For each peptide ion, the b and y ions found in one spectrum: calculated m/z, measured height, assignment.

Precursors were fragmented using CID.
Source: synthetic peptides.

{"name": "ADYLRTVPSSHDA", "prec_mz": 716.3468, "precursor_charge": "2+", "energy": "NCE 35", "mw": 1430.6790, "msms": [
  {"mz": 342.141, "intensity": 80, "label": "y3"},
  {"mz": 350.135, "intensity": 20, "label": "b3"},
  {"mz": 429.173, "intensity": 60, "label": "y4"},
  {"mz": 485.241, "intensity": 10, "label": "y9^2"},
  {"mz": 516.205, "intensity": 50, "label": "y5"},
  {"mz": 541.783, "intensity": 20, "label": "y10^2"},
  {"mz": 613.258, "intensity": 730, "label": "y6"},
  {"mz": 614.309, "intensity": 340, "label": "b11^2"},
  {"mz": 619.320, "intensity": 90, "label": "b5"},
  {"mz": 623.315, "intensity": 490, "label": "y11^2"},
  {"mz": 671.823, "intensity": 1000, "label": "b12^2"},
  {"mz": 680.828, "intensity": 180, "label": "y12^2"},
  {"mz": 720.367, "intensity": 20, "label": "b6"},
  {"mz": 813.374, "intensity": 40, "label": "y8"},
  {"mz": 819.436, "intensity": 920, "label": "b7"},
  {"mz": 916.489, "intensity": 70, "label": "b8"},
  {"mz": 969.475, "intensity": 30, "label": "y9"},
  {"mz": 1003.521, "intensity": 120, "label": "b9"},
  {"mz": 1082.559, "intensity": 20, "label": "y10"},
  {"mz": 1090.553, "intensity": 280, "label": "b10"},
  {"mz": 1227.612, "intensity": 10, "label": "b11"}
]}

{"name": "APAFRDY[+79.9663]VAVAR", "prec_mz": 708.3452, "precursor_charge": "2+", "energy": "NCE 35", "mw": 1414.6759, "msms": [
  {"mz": 246.156, "intensity": 40, "label": "y2"},
  {"mz": 345.224, "intensity": 20, "label": "y3"},
  {"mz": 416.262, "intensity": 20, "label": "y4"},
  {"mz": 500.718, "intensity": 20, "label": "b8^2"},
  {"mz": 515.330, "intensity": 60, "label": "y5"},
  {"mz": 543.304, "intensity": 30, "label": "b5"},
  {"mz": 588.782, "intensity": 590, "label": "y9^2"},
  {"mz": 624.300, "intensity": 1000, "label": "y10^2"},
  {"mz": 658.331, "intensity": 80, "label": "b6"},
  {"mz": 672.827, "intensity": 130, "label": "y11^2"},
  {"mz": 758.360, "intensity": 110, "label": "y6"},
  {"mz": 873.387, "intensity": 50, "label": "y7"},
  {"mz": 1000.429, "intensity": 20, "label": "b8"},
  {"mz": 1071.466, "intensity": 30, "label": "b9"},
  {"mz": 1170.534, "intensity": 80, "label": "b10"},
  {"mz": 1176.556, "intensity": 20, "label": "y9"},
  {"mz": 1241.571, "intensity": 50, "label": "b11"}
]}

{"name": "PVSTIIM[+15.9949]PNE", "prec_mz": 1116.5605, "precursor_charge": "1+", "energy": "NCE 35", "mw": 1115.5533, "msms": [
  {"mz": 359.156, "intensity": 260, "label": "y3"},
  {"mz": 385.208, "intensity": 40, "label": "b4"},
  {"mz": 498.292, "intensity": 170, "label": "b5"},
  {"mz": 506.192, "intensity": 360, "label": "y4"},
  {"mz": 611.376, "intensity": 290, "label": "b6"},
  {"mz": 619.276, "intensity": 140, "label": "y5"},
  {"mz": 732.360, "intensity": 40, "label": "y6"},
  {"mz": 758.412, "intensity": 1000, "label": "b7"},
  {"mz": 833.407, "intensity": 60, "label": "y7"},
  {"mz": 855.464, "intensity": 40, "label": "b8"},
  {"mz": 920.439, "intensity": 100, "label": "y8"},
  {"mz": 969.507, "intensity": 220, "label": "b9"}
]}

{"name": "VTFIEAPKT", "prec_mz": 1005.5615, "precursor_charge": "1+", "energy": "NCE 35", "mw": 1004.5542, "msms": [
  {"mz": 345.213, "intensity": 310, "label": "y3"},
  {"mz": 348.192, "intensity": 20, "label": "b3"},
  {"mz": 416.250, "intensity": 280, "label": "y4"},
  {"mz": 461.276, "intensity": 110, "label": "b4"},
  {"mz": 545.293, "intensity": 220, "label": "y5"},
  {"mz": 590.318, "intensity": 100, "label": "b5"},
  {"mz": 658.377, "intensity": 140, "label": "y6"},
  {"mz": 661.356, "intensity": 410, "label": "b6"},
  {"mz": 758.408, "intensity": 180, "label": "b7"},
  {"mz": 805.445, "intensity": 130, "label": "y7"},
  {"mz": 886.503, "intensity": 1000, "label": "b8"},
  {"mz": 906.493, "intensity": 50, "label": "y8"}
]}